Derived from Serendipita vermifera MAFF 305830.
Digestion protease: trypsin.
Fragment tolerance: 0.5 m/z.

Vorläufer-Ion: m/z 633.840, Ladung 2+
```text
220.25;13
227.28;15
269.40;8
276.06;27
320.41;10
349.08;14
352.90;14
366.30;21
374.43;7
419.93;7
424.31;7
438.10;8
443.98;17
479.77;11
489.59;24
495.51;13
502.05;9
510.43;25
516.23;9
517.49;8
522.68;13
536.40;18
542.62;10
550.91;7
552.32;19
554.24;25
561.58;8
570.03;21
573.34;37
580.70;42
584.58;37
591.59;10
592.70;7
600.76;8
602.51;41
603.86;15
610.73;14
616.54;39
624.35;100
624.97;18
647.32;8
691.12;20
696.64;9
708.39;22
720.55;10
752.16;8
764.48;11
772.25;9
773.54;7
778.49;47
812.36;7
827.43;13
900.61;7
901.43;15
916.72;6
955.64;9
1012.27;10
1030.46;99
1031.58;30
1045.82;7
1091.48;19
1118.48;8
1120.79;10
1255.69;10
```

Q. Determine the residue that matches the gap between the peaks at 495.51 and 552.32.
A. The interval measures 56.81 and matches glycine (G), residue mass 57.02.

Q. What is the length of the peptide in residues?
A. A total of 12 residues.

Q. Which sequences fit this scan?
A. VHEEGILGEGVK 99%

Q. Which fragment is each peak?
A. [(624.35, "prec-H2O(2+)"), (1030.46, "y10"), (778.49, "b7"), (602.51, "y6"), (584.58, "y11(2+)"), (1031.58, "y10 isotope"), (366.30, "b3"), (552.32, "b5"), (901.43, "y9"), (495.51, "b4"), (1120.79, "b11"), (647.32, "b6-H2O")]

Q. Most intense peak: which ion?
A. m/z 624.35 = prec-H2O(2+); the whole peptide after loss of water.

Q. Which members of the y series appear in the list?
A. y6, y9, y10 and y11.

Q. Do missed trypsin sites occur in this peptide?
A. None were missed.

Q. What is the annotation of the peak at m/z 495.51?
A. m/z: 495.51 | Ion: b4 | Description: the first 4 residues (VHEE), charge 1+